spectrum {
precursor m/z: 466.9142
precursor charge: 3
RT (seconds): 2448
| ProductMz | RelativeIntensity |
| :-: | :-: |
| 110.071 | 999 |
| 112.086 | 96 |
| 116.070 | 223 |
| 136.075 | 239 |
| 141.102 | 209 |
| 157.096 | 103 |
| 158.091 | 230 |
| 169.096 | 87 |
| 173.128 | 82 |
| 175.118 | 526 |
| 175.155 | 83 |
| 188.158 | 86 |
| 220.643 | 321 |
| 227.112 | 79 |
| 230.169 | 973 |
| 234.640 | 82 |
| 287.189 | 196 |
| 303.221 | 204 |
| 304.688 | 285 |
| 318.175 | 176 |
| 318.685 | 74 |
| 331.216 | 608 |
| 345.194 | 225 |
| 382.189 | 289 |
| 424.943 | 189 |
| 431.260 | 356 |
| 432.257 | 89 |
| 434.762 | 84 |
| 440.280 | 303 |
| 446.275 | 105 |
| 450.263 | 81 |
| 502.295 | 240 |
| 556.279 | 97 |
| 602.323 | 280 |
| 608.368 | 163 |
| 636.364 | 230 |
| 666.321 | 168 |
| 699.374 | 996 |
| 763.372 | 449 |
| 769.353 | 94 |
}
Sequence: [TMT6plex]-THPAPSM[Oxidation]GSLR
Est. probability: 99%
Modified residues: a TMT 6/10/11-plex tag on the N-terminus and oxidation on M7; Formula: C56[13C]4H100N17[15N]O18S; Monoisotopic mass: 1397.7288 Da; Matched intensity: 69%; Neutral mass: 1397.721 Da
Fragment matches: {"immonium H": 110.071, "y7-CH4SO": 699.374, "tag ion": 230.169, "b1": 331.216, "y1": 175.118, "y7": 763.372, "a2": 440.280, "y7^2": 382.189, "y6-CH4SO": 602.323, "b4": 636.364, "y1-NH3": 158.091, "internal PA-CO": 141.102, "a1": 303.221, "y6": 666.321, "a4": 608.368, "immonium R-NH3": 112.086, "y4": 432.257, "internal PA": 169.096, "b2^2": 234.640, "b2-H2O": 450.263, "b4^2": 318.685}

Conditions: The study covers Mus musculus and Rattus norvegicus. Enzymatic digestion was performed using trypsin. These spectra were measured on Q Exactive HF.